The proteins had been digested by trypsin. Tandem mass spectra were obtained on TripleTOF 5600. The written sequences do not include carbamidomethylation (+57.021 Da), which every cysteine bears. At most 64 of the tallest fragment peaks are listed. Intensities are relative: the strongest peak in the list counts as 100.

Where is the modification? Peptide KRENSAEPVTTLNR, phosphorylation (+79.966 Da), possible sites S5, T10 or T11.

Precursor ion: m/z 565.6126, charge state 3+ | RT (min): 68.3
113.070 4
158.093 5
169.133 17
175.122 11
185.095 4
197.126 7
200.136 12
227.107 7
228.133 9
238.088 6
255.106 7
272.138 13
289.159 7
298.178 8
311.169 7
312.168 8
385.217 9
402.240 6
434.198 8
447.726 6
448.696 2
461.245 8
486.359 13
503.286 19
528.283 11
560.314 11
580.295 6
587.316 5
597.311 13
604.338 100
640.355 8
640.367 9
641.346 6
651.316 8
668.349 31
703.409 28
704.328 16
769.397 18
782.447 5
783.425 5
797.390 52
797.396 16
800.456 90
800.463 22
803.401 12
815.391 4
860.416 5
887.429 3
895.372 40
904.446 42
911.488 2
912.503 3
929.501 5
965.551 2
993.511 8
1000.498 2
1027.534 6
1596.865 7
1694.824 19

A modification at S5 accounts for y5 at 604.338, y6 at 703.409 and b7 at 895.372, whereas one at T10 does not. Evidence: y5 at 604.338, y6 at 703.409 and b7 at 895.372. Fits S5. Does not fit T11. The modification resides on S5; written in full, KRENS(ph)AEPVTTLNR.

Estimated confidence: confident, 99%
Peaks accounted for: y1-NH3 = 158.09; int(PV-CO) = 169.13; y1 = 175.12; int(PV) = 197.13; y2-NH3 = 272.14; y2 = 289.16; y3-NH3 = 385.22; y3 = 402.24; b8-H3PO4++ = 447.73; y4 = 503.29; b4 = 528.28; y5-NH3 = 587.32; b5-H3PO4 = 597.31; y5 = 604.34; b6-H3PO4 = 668.35; y6 = 703.41; y7-H2O = 782.45; y7-NH3 = 783.43; b7-H3PO4 = 797.39; y7 = 800.46; b7 = 895.37; y8-H2O = 911.49; y8 = 929.50; b9-H3PO4 = 993.51; prec = 1694.82
Likely co-fragmented peptide: NITVNEAQSR, 2+, precursor 566.29. Ions: b2 = 228.13; y4 = 461.25; y6 = 704.33; y7 = 803.40; y8 = 904.45